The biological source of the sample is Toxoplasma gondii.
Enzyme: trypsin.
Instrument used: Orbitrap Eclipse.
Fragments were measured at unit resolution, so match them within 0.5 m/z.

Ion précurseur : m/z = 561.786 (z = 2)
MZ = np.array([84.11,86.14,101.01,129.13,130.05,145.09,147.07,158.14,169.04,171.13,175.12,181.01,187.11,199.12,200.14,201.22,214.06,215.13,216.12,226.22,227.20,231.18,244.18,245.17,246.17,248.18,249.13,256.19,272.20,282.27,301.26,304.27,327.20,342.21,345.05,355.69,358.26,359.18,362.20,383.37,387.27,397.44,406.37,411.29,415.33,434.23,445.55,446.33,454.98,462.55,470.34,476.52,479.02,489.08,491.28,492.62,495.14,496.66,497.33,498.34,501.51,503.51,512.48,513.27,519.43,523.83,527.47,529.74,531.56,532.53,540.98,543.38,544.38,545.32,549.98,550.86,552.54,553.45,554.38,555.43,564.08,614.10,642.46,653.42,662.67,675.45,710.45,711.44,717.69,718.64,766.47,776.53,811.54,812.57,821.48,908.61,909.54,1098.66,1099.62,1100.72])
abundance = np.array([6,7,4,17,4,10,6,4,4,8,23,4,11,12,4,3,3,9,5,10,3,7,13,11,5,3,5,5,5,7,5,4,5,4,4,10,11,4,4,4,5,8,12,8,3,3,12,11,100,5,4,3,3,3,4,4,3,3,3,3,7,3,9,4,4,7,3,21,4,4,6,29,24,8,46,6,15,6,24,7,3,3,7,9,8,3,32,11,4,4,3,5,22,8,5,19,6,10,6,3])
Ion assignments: 158.14 is y1-NH3+, 175.12 is y1+, 187.11 is a2+, 215.13 is b2+, 355.69 is y7++, 383.37 is y3+, 406.37 is y8++, 454.98 is y9++, 470.34 is b5+, 497.33 is y4+, 512.48 is y10++, 554.38 is y5+, 555.43 is y5+ M+1, 653.42 is y6+, 710.45 is y7+, 711.44 is y7+ M+1, 811.54 is y8+, 812.57 is y8+ M+1, 908.61 is y9+, 909.54 is y9+ M+1
Likeliest peptide: VDPTGVGNHAR (secure)
Modifications: none
Calculated monoisotopic mass: 1121.5578 Da
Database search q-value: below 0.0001
Protein match: Pyruvate dehydrogenase complex subunit PDH-E3I (PDHE3I, S8GG49)
Measured neutral mass: 1121.557 Da
Residues whose order the peaks leave open: H9-A10